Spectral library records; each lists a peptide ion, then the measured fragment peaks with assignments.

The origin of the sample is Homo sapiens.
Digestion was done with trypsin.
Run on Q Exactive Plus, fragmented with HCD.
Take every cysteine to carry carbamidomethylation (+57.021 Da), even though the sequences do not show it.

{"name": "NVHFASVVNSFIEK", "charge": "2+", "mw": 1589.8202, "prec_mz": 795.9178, "mz": [101.0715, 102.0551, 110.0716, 120.0809, 127.0866, 129.1024, 130.0862, 136.0758, 138.0658, 141.1021, 143.1178, 147.1128, 159.0916, 169.0973, 171.1125, 173.1284, 175.1194, 183.1497, 185.1648, 186.1239, 187.1438, 197.1278, 199.1805, 201.1230, 202.0821, 214.1189, 226.1183, 227.1748, 233.1643, 237.1347, 240.1341, 257.1407, 258.1446, 261.1581, 274.1187, 276.1551, 285.1348, 316.1405, 333.1666, 334.1512, 338.1607, 349.1497, 351.1772, 389.2380, 412.1956, 498.2467, 519.2598, 536.3089, 569.2826, 623.3387, 656.3153, 689.3623, 689.8619, 737.3787, 755.3827, 824.3967, 836.4560, 854.4497, 1022.5547, 1055.5179, 1093.5909, 1185.5742, 1240.6586, 1377.7002], "intensity": [10, 6, 100, 63, 6, 39, 17, 25, 8, 8, 7, 28, 9, 6, 7, 7, 17, 6, 7, 26, 11, 7, 7, 7, 6, 6, 6, 7, 8, 7, 13, 18, 27, 6, 10, 18, 24, 10, 45, 8, 10, 8, 56, 15, 7, 15, 8, 10, 12, 12, 6, 12, 15, 26, 10, 6, 13, 10, 15, 6, 36, 6, 30, 6], "label": ["", "immonium E", "immonium H", "immonium F", "", "y1-H2O", "y1-NH3", "", "", "", "", "y1", "", "", "", "", "", "", "", "a2", "", "", "", "", "internal NS", "b2", "", "", "internal FI-CO", "internal VH", "", "internal HF-CO", "y2-H2O", "internal FI", "", "y2", "internal HF", "", "b3-H2O", "b3-NH3", "", "internal NSF", "b3", "y3", "", "b4", "b10-H2O++", "y4", "b5", "y5", "b6", "y12++", "y12++ isotope", "y6", "b7", "", "y7", "b8", "y9", "b10", "y10", "b11-NH3", "y11", "y12"]}
P(correct): 0.99